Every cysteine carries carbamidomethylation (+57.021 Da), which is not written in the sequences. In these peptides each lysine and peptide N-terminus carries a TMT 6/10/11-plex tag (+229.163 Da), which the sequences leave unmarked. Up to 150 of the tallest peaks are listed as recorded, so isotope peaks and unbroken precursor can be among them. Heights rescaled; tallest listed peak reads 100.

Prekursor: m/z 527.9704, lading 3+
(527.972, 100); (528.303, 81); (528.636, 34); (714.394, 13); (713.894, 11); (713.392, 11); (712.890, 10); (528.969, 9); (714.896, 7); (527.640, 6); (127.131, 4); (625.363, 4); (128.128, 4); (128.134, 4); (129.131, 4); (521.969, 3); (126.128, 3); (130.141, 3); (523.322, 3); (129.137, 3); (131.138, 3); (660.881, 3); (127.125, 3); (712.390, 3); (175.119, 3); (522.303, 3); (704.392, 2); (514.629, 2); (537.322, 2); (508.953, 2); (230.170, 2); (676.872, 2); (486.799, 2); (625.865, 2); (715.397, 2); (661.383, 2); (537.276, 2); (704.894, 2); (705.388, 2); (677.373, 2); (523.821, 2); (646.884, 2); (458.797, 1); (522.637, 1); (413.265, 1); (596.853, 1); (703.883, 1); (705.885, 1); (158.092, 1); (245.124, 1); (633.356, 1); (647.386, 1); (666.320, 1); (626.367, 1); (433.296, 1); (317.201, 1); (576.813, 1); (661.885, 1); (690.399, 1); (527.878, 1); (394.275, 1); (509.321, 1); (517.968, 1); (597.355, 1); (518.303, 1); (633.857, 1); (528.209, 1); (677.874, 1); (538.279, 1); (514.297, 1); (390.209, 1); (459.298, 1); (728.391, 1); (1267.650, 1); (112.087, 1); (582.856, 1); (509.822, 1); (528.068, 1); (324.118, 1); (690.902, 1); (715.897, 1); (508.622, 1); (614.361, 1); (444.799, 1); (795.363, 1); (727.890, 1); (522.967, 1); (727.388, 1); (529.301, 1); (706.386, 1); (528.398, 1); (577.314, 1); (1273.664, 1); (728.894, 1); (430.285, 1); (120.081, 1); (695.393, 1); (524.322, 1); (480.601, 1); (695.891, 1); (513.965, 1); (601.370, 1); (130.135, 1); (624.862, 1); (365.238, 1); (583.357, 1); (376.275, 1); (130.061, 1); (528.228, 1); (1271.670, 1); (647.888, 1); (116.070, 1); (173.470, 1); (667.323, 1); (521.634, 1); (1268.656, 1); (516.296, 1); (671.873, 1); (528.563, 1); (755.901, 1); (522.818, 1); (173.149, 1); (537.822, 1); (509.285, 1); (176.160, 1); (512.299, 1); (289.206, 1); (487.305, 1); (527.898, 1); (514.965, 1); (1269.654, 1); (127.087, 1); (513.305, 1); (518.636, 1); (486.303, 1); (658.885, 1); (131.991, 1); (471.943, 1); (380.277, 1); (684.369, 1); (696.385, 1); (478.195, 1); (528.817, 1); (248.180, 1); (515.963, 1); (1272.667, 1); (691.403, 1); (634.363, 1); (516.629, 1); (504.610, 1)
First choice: SIKEEFGASR [firm]
Theoretical neutral mass: 1580.8928 Da; Share of listed intensity explained: 44%; Bonds covered: 9 of 9; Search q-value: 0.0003; Species: Chaetomium thermophilum; Observed mass: 1580.889 Da; Order taken from the database: none
Explained peaks:
| m/z | ion |
|---|---|
| 112.087 | R-17 immonium |
| 120.081 | F immonium |
| 126.128 | reporter |
| 127.125 | reporter |
| 127.131 | reporter |
| 128.128 | reporter |
| 128.134 | reporter |
| 129.131 | reporter |
| 129.137 | reporter |
| 130.135 | reporter |
| 130.141 | reporter |
| 131.138 | reporter |
| 158.092 | y1-17 |
| 175.119 | y1 |
| 230.170 | cleaved tag |
| 245.124 | y2-17 |
| 289.206 | a1 |
| 317.201 | b1 |
| 390.209 | y4 |
| 394.275 | b3^2+ |
| 430.285 | b2 |
| 458.797 | b4^2+ |
| 459.298 | b4^2+ isotope |
| 521.969 | parent-18^3+ |
| 522.303 | parent-18^3+ isotope |
| 522.637 | parent-18^3+ 2nd isotope |
| 522.967 | parent-18^3+ 3rd isotope |
| 523.322 | b5^2+ |
| 523.821 | b5^2+ isotope |
| 524.322 | b5^2+ 2nd isotope |
| 527.972 | parent^3+ |
| 537.276 | y5 |
| 538.279 | y5 isotope |
| 576.813 | y8^2+ |
| 577.314 | y8^2+ isotope |
| 596.853 | b6^2+ |
| 597.355 | b6^2+ isotope |
| 625.363 | b7^2+ |
| 625.865 | b7^2+ isotope |
| 626.367 | b7^2+ 2nd isotope |
| 633.356 | y9^2+ |
| 633.857 | y9^2+ isotope |
| 634.363 | y9^2+ 2nd isotope |
| 660.881 | b8^2+ |
| 661.383 | b8^2+ isotope |
| 661.885 | b8^2+ 2nd isotope |
| 666.320 | y6 |
| 667.323 | y6 isotope |
| 695.393 | b9-18^2+ |
| 695.891 | b9-18^2+ isotope |
| 704.392 | b9^2+ |
| 704.894 | b9^2+ isotope |
| 795.363 | y7 |

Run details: In terms of species, the sample is from Thermochaetoides thermophila. Enzyme: trypsin. Instrument = Q Exactive Plus; fragmentation = HCD.